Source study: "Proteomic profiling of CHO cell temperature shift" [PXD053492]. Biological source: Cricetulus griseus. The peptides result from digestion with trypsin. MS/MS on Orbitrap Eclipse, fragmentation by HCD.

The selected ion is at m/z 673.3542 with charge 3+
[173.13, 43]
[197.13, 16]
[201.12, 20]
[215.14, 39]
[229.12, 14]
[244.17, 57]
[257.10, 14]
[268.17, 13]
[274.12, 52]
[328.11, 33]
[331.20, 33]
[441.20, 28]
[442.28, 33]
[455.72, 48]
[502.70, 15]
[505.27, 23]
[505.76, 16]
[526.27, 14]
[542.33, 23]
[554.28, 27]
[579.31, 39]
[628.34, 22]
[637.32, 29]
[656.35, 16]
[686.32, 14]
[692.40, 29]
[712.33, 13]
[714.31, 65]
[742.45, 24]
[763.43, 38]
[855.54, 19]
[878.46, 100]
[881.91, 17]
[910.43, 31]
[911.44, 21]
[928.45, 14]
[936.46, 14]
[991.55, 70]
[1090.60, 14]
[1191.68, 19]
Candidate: LC[Carbamidomethyl]PDDLITVLDAITFSPK
How sure: high, 99%
PTMs: carbamidomethylation on C2
Formula: C91H148N20O29S
Theoretical neutral mass: 2017.0442 Da
Explained intensity: 68%
Measured neutral mass: 2017.041 Da
Explained peaks: 173.13 = int(TV-CO), 197.13 = int(IT-H2O), 201.12 = int(TV), 215.14 = int(IT), 229.12 = int(DL), 244.17 = y2, 274.12 = b2, 328.11 = int(PDD), 331.20 = y3, 441.20 = int(PDDL), 554.28 = int(PDDLI), 579.31 = y5, 686.32 = a6, 692.40 = y6, 714.31 = b6, 763.43 = y7, 878.46 = y8, 910.43 = b8-H2O, 928.45 = b8, 991.55 = y9, 1090.60 = y10, 1191.68 = y11